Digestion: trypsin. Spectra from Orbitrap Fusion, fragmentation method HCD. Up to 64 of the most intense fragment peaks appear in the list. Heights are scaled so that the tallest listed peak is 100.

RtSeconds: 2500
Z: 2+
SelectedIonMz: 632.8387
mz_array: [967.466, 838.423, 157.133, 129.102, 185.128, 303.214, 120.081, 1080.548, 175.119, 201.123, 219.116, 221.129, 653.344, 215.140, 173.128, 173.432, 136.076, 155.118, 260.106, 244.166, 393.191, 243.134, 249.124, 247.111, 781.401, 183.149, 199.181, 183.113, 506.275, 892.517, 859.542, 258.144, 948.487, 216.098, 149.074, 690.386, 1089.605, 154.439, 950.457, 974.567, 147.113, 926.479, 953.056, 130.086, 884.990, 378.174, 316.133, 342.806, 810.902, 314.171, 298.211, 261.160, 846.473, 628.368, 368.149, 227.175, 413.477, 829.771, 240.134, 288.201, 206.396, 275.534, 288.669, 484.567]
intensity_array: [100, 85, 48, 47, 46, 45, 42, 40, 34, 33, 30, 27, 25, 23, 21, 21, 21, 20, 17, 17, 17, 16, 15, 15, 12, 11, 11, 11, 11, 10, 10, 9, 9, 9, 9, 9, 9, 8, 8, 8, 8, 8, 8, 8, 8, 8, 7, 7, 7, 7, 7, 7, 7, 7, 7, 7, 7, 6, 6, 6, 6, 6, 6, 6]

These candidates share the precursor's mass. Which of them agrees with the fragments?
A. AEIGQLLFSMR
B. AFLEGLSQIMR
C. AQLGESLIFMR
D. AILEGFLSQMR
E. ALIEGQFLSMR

ALIEGQFLSMR, listed as E.

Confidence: 0.99
Peak annotations: y8 967.47 | y7 838.42 | a2 157.13 | b2 185.13 | immonium F 120.08 | y9 1080.55 | y1 175.12 | LS internal 201.12 | y5 653.34 | IE-CO internal 215.14 | LS-CO internal 173.13 | y3 393.19 | IE internal 243.13 | y6 781.40 | LI-CO internal 199.18 | LS-H2O internal 183.11 | y4 506.28 | b3 298.21 | FL internal 261.16 | LI internal 227.18